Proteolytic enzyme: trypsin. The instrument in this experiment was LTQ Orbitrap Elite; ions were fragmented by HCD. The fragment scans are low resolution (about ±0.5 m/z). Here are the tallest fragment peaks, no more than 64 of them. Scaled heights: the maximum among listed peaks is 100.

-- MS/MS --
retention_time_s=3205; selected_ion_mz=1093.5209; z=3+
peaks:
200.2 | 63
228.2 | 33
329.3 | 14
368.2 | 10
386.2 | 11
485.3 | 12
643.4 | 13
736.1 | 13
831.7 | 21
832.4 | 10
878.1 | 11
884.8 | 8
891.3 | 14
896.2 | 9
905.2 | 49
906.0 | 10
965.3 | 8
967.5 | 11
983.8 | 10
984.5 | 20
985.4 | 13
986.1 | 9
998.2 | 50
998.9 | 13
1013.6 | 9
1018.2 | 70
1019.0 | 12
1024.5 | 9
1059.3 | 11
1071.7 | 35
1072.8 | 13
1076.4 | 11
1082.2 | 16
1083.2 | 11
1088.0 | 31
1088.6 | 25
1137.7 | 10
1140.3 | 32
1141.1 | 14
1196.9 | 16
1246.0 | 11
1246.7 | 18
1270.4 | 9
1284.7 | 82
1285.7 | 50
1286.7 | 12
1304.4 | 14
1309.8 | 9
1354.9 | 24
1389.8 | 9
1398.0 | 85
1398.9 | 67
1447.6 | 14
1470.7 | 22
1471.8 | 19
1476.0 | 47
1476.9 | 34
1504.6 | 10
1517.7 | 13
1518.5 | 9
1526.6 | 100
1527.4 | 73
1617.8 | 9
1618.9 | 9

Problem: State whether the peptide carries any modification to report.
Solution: None.

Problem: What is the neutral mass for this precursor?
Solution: Subtract 1.00728 from the m/z and multiply the result by 3: 3277.541 Da.

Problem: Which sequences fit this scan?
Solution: {"NITGVSTDVLHGDSQHFWPYGLNYSSEVR": "very high, 99%"}

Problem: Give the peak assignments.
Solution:
200.2 → a2
228.2 → b2
329.3 → b3
368.2 → b4-H2O
386.2 → b4
485.3 → b5
736.1 → y12²⁺
831.7 → b16²⁺
878.1 → y14²⁺
905.2 → b17²⁺
965.3 → y25³⁺
967.5 → y8
984.5 → y26³⁺
998.2 → b18²⁺
1018.2 → y27³⁺
1024.5 → y9
1071.7 → y18²⁺
1088.0 → p-H2O³⁺
1137.7 → b11
1140.3 → y19²⁺
1196.9 → y20²⁺
1246.0 → y21²⁺
1270.4 → b23²⁺
1284.7 → y11
1285.7 → y11 M+1
1309.8 → b13
1398.0 → y24²⁺
1447.6 → y25²⁺
1470.7 → y12
1471.8 → y12 M+1
1476.0 → y26²⁺
1526.6 → y27²⁺
1617.8 → y13
1618.9 → y13 M+1

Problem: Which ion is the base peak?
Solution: That's y27²⁺ at m/z 1526.6, in other words the last 27 residues (TGVSTDVLHGDSQHFWPYGLNYSSEVR), charge 2+.

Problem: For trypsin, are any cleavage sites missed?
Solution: It has none.